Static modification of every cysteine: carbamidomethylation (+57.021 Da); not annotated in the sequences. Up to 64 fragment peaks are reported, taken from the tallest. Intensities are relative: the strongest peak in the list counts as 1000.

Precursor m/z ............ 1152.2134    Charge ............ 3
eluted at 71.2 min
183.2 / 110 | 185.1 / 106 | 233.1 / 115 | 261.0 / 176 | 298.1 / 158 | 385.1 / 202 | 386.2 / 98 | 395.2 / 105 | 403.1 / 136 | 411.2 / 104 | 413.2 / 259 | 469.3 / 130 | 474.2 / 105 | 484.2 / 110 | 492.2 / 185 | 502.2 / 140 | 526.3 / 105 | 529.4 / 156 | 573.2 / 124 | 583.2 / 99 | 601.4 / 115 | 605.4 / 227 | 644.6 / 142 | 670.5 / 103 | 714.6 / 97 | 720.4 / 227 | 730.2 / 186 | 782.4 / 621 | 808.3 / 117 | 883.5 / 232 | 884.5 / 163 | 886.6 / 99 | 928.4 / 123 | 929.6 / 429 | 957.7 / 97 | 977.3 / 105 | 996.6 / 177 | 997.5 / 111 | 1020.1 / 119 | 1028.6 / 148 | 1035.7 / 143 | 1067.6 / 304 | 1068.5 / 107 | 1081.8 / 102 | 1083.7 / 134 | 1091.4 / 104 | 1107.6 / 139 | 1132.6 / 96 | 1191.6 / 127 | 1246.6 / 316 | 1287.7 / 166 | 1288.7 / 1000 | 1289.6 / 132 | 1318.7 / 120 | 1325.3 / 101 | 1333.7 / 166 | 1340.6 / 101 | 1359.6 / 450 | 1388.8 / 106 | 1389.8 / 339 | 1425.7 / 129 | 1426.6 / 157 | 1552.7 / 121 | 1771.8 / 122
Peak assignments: y1 at 185.1; y2 at 298.1; y4 at 469.3; y7 at 782.4; b15²⁺ at 886.6; b8-NH3 at 928.4; y8 at 929.6; y9 at 1028.6; b19²⁺ at 1132.6; y10 at 1191.6; b10 at 1246.6; y11 at 1288.7; y11 isotope at 1289.6; b11 at 1359.6; y12 at 1389.8; y13 at 1552.7; b15 at 1771.8
Top hit: LTAACFDR(+10)WDLPLSDMYTPYVFPSENGLR(+10), fairly confident
PTMs: a heavy SILAC label on R8 and a heavy SILAC label on R29 | Chemical formula: C144[13C]12H228N30[15N]8O46S2 | Calculated monoisotopic mass: 3453.6277 Da | Mass error: -2.7 ppm | Share of listed intensity explained: 41% | Measured neutral mass: 3453.618 Da | Stretches of unproven order: L1-D10, P12-D15, P23-E25, N26-G27

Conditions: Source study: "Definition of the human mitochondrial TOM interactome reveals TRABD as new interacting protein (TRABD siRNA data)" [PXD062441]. The sample was prepared from Homo sapiens. Conditions of this sample: strain: HEK293 Flp-In T-REx; material: whole cell lysate; medium: SILAC DMEM high glucose with 10% dialyzed FBS; time: 72 h after siRNA transfection; silac mix: TRABD siRNA versus non-targeting siRNA. Digestion: trypsin. Acquired on Orbitrap Ascend with HCD. Fragment m/z values are accurate only to about 0.5.